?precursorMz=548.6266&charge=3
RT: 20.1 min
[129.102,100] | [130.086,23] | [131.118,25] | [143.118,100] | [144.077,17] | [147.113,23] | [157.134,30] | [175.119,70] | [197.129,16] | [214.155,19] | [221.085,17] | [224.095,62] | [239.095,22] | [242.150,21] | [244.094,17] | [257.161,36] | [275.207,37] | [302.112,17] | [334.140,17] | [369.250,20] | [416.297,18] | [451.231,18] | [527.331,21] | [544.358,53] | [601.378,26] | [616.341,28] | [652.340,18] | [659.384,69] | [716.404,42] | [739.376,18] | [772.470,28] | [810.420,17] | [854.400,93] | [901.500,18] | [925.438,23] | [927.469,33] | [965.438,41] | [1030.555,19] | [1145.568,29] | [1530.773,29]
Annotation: 175.12 = y1, 416.30 = y3, 544.36 = y4, 659.38 = y5, 772.47 = y6, 1030.56 = y8, 242.15 = b2, 527.33 = y4-17, 143.12 = a1, 214.16 = a2, 244.09 = int DQ
Possible peptides:
* [+57.0215]-IAEKDEEIDQLKR	75%
Precursor neutral mass: 1642.858 Da

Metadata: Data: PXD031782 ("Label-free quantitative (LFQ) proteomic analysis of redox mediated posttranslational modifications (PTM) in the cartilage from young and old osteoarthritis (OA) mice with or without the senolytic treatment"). The sample analysed here came from Mus musculus. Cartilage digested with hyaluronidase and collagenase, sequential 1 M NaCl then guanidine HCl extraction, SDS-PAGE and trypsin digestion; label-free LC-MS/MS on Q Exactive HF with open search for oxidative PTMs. Conditions of this sample: strain: C57BL/6; material: knee joint cartilage; health: osteoarthritis (anterior cruciate ligament transection). The protein sample was treated with trypsin for digestion. Instrument | Q Exactive HF.